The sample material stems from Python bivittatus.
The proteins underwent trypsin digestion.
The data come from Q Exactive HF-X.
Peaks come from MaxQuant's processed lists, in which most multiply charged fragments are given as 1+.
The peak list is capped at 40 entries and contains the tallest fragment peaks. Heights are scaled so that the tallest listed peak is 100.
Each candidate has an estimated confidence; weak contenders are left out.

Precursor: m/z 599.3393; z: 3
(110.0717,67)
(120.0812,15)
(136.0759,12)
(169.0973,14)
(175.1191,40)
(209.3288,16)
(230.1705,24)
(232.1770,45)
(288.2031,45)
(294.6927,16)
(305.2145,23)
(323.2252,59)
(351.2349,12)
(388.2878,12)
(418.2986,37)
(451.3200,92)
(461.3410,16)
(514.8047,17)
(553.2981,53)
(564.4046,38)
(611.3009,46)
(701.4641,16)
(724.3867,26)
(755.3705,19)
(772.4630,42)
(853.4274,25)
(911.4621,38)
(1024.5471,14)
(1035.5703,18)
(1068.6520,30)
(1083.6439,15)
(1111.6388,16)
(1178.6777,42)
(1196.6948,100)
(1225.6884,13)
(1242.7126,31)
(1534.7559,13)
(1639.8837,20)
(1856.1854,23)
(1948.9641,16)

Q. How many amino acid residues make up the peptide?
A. Length: 11 residues.

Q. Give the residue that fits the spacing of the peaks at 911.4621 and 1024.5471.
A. The spacing of 113.0850 matches leucine or isoleucine (L/I), whose residue mass is 113.0841.

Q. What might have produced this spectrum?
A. (+304.21)-GMFDVGLPSHK(+304.21) 99%

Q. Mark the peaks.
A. imm H 110.0717, imm F 120.0812, y2++ 294.6927, cleaved tag 305.2145, y1 451.3200, b4 755.3705, y4 772.4630, b6 911.4621, b7 1024.5471

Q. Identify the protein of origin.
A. UDP-N-acetylhexosamine pyrophosphorylase-like protein 1 isoform X1 (UAP1L1, A0A9F2NIA7), residues 45 to 55.